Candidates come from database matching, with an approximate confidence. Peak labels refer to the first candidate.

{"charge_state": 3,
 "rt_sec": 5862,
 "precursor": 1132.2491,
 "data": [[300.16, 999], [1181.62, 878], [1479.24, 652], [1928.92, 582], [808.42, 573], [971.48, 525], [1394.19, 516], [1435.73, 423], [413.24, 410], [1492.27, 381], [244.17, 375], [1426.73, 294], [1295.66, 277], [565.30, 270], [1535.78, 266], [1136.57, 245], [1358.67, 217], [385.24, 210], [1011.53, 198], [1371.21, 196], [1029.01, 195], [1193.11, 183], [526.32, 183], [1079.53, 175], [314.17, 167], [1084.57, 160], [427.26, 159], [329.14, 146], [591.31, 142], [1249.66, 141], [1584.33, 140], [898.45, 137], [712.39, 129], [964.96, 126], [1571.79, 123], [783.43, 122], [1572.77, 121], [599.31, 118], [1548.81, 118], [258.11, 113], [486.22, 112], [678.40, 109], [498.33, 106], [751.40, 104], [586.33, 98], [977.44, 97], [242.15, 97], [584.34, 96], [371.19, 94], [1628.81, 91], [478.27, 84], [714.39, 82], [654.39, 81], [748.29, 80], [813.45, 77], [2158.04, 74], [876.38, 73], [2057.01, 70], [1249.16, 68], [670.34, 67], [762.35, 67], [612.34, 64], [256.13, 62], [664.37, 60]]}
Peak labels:
242.15: internal-LQ
244.17: y2
258.11: internal-QE
300.16: b3
314.17: internal-EAL
371.19: internal-LQE
385.24: a4
413.24: b4
427.26: internal-EALL
478.27: y4
486.22: internal-LQED
498.33: a5
526.32: b5
565.30: y5
591.31: y11 2+
654.39: b6
664.37: y6
751.40: y7
783.43: b7
808.42: y8
898.45: b8
964.96: y17 2+
971.48: y9
1011.53: b9
1029.01: y18 2+
1079.53: y19 2+
1084.57: y10
1181.62: y11
1249.16: y22 2+
1249.66: y22 2+ iso1
1295.66: y12
1371.21: y24 2+
1426.73: y25-NH3 2+
1571.79: y14
1928.92: y17
2057.01: y18
2158.04: y19
Possible peptides:
  VEALLQEDLLLTKPEMFENPLYGSVSSFPK (confidence 99%)
Modifications: none | Calculated monoisotopic mass: 3393.7418 Da | Error: -4.8 ppm | Intensity explained: 65% | Cleavages seen: 21 of 29 | Organism: Mus musculus | Precursor neutral mass: 3393.725 Da | Residues whose order the peaks leave open: V1-A3, P14-M16, F17-E18, S27-F28, P29-K30

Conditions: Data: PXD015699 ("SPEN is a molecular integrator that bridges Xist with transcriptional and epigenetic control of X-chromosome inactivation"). Source species: Mus musculus. Digestion protease: trypsin. Acquisition details: instrument Q Exactive HF-X, fragmentation HCD.